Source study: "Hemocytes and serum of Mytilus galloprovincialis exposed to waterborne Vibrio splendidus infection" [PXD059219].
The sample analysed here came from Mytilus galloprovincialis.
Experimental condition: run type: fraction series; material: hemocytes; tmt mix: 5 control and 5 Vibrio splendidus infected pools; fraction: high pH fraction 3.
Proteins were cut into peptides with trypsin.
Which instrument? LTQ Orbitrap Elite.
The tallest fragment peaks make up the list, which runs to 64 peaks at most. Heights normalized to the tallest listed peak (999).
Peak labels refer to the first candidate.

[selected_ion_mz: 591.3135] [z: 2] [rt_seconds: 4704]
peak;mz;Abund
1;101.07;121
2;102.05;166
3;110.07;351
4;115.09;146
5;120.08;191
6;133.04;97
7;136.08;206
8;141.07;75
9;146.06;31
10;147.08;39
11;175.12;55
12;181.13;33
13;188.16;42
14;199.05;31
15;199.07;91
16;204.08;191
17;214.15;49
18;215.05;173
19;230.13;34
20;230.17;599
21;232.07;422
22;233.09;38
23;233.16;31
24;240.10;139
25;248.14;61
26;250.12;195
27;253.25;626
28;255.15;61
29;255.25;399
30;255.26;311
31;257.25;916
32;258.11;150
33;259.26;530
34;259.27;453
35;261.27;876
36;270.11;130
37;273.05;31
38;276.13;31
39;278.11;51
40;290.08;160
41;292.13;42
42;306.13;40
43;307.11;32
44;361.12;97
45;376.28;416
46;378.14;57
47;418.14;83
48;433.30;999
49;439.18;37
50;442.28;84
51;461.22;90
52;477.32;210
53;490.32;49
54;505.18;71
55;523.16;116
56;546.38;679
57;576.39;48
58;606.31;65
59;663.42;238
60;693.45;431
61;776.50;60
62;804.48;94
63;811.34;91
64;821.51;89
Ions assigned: y1 = 376.28, y2 = 433.30, y3 = 546.38, y4 = 693.45, y5 = 821.51, b2 = 232.07, b3 = 361.12, y5-NH3 = 804.48, a2 = 204.08, internal C(+57.02)EQ = 418.14, immonium Q = 101.07, immonium E = 102.05, immonium F = 120.08, immonium C(cam) = 133.04, whole tag = 230.17
ID: AC(+57.02)EQFLGK(+229.16) 0.99
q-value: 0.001
Observed mass: 1180.612 Da